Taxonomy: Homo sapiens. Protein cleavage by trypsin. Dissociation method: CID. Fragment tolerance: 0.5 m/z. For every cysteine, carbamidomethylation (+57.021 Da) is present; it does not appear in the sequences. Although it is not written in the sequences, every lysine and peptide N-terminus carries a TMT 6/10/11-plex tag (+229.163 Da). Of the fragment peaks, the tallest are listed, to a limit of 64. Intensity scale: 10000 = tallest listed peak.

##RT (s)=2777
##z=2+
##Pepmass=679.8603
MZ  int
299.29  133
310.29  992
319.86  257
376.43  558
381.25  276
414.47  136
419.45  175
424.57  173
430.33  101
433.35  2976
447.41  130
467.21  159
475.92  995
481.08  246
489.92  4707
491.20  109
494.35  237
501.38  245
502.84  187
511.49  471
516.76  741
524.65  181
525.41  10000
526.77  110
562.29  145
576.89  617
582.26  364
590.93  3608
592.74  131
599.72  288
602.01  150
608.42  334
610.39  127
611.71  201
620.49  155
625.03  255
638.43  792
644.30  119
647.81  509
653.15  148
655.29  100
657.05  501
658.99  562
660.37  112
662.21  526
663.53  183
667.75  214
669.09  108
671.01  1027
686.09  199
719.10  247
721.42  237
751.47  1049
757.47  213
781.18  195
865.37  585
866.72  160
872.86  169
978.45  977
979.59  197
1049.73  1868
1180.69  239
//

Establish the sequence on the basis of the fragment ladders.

With m/z 679.8603 and charge 2+, the precursor has a neutral mass of 1357.706 Da.

y series read C-terminus first; origin at water plus a proton (19.018):
y2 310.29: +291.27 = a gap that may be C(+57.02) + M, or Q + Y (this step gives no order)
y3 381.25: +70.96 = A
y4 494.35: +113.10 = L/I
y5 608.42: +114.07 = N
y6 721.42: +113.00 = L/I
Spacing between the final y ion and MH+: 637.29 = a stretch of undetermined residues

We read the b series from the N-terminus, starting from a proton (1.007):
b? 501.38: +500.37 = a gap that may be D + R, after taking off the terminal +229.16 (this step gives no order)
b? 638.43: +137.05 = H
b? 751.47: +113.04 = L/I
b? 978.45: +226.98 = a gap that may be A + R, or L/I + N, or Q + V (this step gives no order)
b? 1049.73: +71.28 = A
b? 1180.69: +130.96 = M
Delta (MH+ - H2O - last b): 160.01 = C(+57.02)

Combined: [500.37 Da]HLNLAMC. These steps give only the mass of each gap. L is written for L/I.

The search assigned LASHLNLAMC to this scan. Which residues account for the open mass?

- (tmt)-LAS: calculated 500.316, observed 500.37
The whole peptide comes to 1357.705 Da, against 1357.706 measured.

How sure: 0.99
What each peak is:
310.29,y2
381.25,y3
433.35,b6^2
489.92,b7^2
494.35,y4
501.38,b3
525.41,b8^2
590.93,b9^2
608.42,y5
638.43,b4
671.01,precursor-H2O^2
721.42,y6
751.47,b5
978.45,b7
979.59,b7+i
1049.73,b8
1180.69,b9